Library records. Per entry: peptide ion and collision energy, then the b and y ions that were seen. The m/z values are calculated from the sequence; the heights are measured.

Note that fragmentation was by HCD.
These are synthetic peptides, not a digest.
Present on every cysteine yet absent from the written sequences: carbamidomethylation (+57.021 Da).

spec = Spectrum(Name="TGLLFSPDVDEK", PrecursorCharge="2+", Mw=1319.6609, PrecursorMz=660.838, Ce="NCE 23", x=np.array([147.113, 159.076, 272.160, 276.155, 385.245, 490.251, 525.261, 532.313, 581.803, 605.278, 619.345, 702.330, 789.362, 936.431, 1049.515]), rel_int=np.array([7, 5, 52, 6, 20, 5, 4, 12, 4, 1, 23, 100, 45, 62, 25]), annotation=["y(1)", "b(2)", "b(3)", "y(2)", "b(4)", "y(4)", "y(9)++", "b(5)", "y(10)++", "y(5)", "b(6)", "y(6)", "y(7)", "y(8)", "y(9)"])

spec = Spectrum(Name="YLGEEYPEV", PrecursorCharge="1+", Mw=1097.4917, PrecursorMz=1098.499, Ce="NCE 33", x=np.array([277.155, 334.176, 344.182, 463.219, 507.245, 592.261]), rel_int=np.array([21, 18, 100, 15, 24, 15]), annotation=["b(2)", "b(3)", "y(3)", "b(4)", "y(4)", "b(5)"])

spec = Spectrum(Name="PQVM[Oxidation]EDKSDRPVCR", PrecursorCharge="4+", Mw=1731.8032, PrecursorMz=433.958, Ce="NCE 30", x=np.array([175.119, 226.119, 266.139, 325.187, 335.150, 339.847, 344.190, 378.189, 401.703, 445.219, 470.215, 472.222, 503.238, 509.267, 531.271, 545.924, 566.780, 601.265, 631.301, 704.819, 754.353]), rel_int=np.array([7, 36, 5, 17, 4, 16, 24, 32, 14, 100, 20, 10, 57, 53, 19, 22, 32, 6, 37, 23, 4]), annotation=["y(1)", "b(2)", "y(4)++", "b(3)", "y(2)", "y(8)+++", "y(5)++", "y(9)+++", "y(6)++", "y(7)++", "y(11)+++", "b(4)", "y(12)+++", "y(8)++", "y(4)", "y(13)+++", "y(9)++", "b(5)", "y(10)++", "y(11)++", "y(12)++"])

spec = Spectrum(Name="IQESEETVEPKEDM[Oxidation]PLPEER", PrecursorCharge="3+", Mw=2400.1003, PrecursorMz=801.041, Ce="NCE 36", x=np.array([175.119, 242.150, 304.162, 371.193, 433.204, 530.257, 630.300, 643.341, 678.827, 740.394, 743.348, 792.882, 843.406, 887.429, 1002.456, 1049.480, 1080.486, 1131.499, 1259.594, 1356.646, 1485.689]), rel_int=np.array([35, 93, 56, 18, 5, 100, 7, 10, 60, 94, 5, 7, 6, 23, 13, 12, 4, 17, 5, 34, 8]), annotation=["y(1)", "b(2)", "y(2)", "b(3)", "y(3)", "y(4)", "y(10)++", "y(5)", "y(11)++", "y(6)", "y(12)++", "y(13)++", "y(14)++", "y(7)", "y(8)", "b(18)++", "y(18)++", "y(9)", "y(10)", "y(11)", "y(12)"])

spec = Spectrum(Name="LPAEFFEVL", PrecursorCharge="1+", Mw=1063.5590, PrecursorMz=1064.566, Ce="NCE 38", x=np.array([132.102, 211.144, 231.170, 282.181, 411.224, 558.292, 705.361]), rel_int=np.array([7, 100, 7, 73, 98, 19, 6]), annotation=["y(1)", "b(2)", "y(2)", "b(3)", "b(4)", "b(5)", "b(6)"])

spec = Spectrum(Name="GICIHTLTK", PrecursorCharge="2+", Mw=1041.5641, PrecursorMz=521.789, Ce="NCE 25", x=np.array([147.113, 171.113, 248.160, 331.143, 361.245, 436.737, 444.228, 462.292, 493.279, 599.351, 682.334, 712.435, 795.418, 872.466, 896.466]), rel_int=np.array([15, 18, 11, 28, 5, 100, 2, 17, 7, 36, 4, 32, 7, 73, 8]), annotation=["y(1)", "b(2)", "y(2)", "b(3)", "y(3)", "y(7)++", "b(4)", "y(4)", "y(8)++", "y(5)", "b(6)", "y(6)", "b(7)", "y(7)", "b(8)"])